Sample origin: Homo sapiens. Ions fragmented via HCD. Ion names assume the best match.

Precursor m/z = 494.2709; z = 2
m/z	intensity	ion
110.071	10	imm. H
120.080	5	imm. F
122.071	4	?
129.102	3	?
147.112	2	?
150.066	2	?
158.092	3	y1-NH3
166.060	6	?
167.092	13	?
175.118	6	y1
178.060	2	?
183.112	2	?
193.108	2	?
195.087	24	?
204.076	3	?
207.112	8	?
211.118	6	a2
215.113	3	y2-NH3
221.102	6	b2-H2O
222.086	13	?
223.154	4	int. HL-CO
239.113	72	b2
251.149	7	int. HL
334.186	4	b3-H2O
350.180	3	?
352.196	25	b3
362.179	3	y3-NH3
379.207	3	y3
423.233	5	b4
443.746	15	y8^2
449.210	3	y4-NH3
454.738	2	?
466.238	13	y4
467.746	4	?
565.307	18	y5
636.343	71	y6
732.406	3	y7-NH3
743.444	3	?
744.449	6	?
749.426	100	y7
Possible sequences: {"THLAVSFGR": "99%"}
Modifications: none | Theoretical neutral mass: 986.5298 Da | Matched intensity: 79% | Backbone bonds with an ion: 7 of 8 | Protein match: Immunoglobulin superfamily member 8 (IGSF8, Q969P0) | Protein positions: 196-204 | Precursor neutral mass: 986.527 Da | Stretches of unproven order: F7-G8